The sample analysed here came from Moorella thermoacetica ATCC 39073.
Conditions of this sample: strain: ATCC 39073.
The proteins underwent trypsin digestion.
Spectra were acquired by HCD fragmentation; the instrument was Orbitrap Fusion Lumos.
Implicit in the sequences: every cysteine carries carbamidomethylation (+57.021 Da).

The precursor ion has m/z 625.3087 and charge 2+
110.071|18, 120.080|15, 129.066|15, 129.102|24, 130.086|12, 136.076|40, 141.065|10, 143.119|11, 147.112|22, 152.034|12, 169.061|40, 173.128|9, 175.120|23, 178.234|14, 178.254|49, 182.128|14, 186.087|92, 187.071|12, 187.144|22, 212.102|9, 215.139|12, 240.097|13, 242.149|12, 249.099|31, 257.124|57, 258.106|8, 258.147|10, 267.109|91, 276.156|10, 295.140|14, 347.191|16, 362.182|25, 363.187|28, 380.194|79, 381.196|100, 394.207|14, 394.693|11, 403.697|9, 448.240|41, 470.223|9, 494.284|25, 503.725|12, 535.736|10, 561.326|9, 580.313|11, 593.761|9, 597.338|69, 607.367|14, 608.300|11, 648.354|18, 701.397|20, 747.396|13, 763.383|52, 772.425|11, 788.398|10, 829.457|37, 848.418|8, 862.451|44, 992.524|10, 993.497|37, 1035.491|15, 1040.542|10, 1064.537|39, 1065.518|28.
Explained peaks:
m/z 136.08: imm. Y
m/z 169.06: b2-H2O+
m/z 175.12: y1+
m/z 187.07: b2+
m/z 240.10: b3-H2O+
m/z 258.11: b3+
m/z 701.40: y7+
m/z 772.43: y8+
m/z 829.46: y9+
m/z 992.52: y10+
Candidate: ADAYGAGAVEVAR [90%]
Calculated monoisotopic mass: 1248.6099 Da | Bond coverage: 6 of 12 | Neutral mass: 1248.603 Da | Order not shown by the fragments: A1-D2, G7-A12